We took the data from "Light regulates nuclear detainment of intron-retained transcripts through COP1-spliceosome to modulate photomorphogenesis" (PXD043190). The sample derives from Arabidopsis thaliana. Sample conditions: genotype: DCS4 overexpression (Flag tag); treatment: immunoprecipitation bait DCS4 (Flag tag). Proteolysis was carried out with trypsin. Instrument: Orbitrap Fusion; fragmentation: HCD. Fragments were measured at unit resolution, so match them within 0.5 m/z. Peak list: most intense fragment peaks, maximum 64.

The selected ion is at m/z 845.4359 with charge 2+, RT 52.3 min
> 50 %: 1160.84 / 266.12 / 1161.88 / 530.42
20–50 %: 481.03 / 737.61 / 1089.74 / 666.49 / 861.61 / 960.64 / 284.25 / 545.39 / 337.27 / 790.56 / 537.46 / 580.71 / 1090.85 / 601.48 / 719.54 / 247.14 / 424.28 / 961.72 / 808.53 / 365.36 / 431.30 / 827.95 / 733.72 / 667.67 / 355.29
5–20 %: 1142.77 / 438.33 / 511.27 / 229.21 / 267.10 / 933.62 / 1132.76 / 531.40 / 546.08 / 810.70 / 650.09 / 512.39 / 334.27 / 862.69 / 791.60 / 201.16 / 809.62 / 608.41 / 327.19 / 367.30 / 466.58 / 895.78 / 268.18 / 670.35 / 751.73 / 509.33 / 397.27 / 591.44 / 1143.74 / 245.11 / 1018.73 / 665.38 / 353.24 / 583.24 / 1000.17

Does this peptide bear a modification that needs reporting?
No.

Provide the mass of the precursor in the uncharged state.
Neutral mass: 1688.857 Da; formula: (m/z − 1.00728) × 2.

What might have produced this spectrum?
APPASPPTAAVEAPVSVE
Assignment confidence: firm

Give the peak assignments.
229.21 [y2-H2O]; 247.14 [y2]; 334.27 [y3]; 337.27 [b4]; 424.28 [b5]; 530.42 [y5]; 531.40 [y5 13C]; 601.48 [y6]; 719.54 [b8]; 790.56 [b9]; 791.60 [b9 13C]; 861.61 [b10]; 862.69 [b10 13C]; 960.64 [b11]; 961.72 [b11 13C]; 1089.74 [b12]; 1090.85 [b12 13C]; 1132.76 [a13]; 1142.77 [b13-H2O]; 1143.74 [b13-H2O 13C]; 1160.84 [b13]; 1161.88 [b13 13C]